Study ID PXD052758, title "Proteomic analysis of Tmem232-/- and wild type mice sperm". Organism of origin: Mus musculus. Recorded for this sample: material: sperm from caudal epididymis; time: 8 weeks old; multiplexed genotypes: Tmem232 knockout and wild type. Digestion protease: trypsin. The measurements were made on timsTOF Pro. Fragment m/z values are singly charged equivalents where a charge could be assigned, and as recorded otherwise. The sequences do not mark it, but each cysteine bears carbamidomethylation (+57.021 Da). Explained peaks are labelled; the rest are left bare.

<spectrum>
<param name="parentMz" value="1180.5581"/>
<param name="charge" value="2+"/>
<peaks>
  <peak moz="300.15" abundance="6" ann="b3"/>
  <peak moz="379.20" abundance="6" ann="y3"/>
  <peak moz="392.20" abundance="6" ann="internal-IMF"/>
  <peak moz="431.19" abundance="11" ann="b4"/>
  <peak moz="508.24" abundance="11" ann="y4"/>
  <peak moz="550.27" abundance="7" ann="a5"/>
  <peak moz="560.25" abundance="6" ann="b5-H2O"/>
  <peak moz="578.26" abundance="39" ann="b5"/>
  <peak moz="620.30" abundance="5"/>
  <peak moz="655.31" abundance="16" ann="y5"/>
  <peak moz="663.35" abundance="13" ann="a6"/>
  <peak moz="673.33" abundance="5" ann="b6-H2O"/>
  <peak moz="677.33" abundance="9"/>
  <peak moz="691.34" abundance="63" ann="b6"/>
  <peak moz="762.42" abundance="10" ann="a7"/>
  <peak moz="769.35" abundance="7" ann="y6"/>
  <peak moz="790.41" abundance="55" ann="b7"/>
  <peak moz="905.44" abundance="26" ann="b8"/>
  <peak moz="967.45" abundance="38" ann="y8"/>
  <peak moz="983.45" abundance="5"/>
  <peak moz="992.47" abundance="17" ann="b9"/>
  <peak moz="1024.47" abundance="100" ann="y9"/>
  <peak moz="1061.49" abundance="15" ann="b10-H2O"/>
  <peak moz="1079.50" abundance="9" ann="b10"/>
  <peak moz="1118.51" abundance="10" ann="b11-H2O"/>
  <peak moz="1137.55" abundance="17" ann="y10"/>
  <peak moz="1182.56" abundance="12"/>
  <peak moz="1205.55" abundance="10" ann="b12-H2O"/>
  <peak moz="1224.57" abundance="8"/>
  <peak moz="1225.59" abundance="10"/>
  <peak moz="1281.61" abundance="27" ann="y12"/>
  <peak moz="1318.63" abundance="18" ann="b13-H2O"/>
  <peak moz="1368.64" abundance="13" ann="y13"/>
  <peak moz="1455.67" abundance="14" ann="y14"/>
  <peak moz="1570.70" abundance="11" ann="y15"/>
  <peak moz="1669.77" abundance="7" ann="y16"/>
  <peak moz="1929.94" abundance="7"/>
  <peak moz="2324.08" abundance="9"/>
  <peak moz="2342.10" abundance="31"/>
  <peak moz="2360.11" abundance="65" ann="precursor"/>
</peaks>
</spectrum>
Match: ADIMFLVDSSGSIGPTNFETMK, 0.99
Elemental formula: C103H162N24O35S2
From protein: Collagen alpha-5(VI) chain (Col6a5, A6H584)
Protein's organism: Mus musculus
Order not shown by the fragments: A1-I3, G11-S12, P15-T16, T20-K22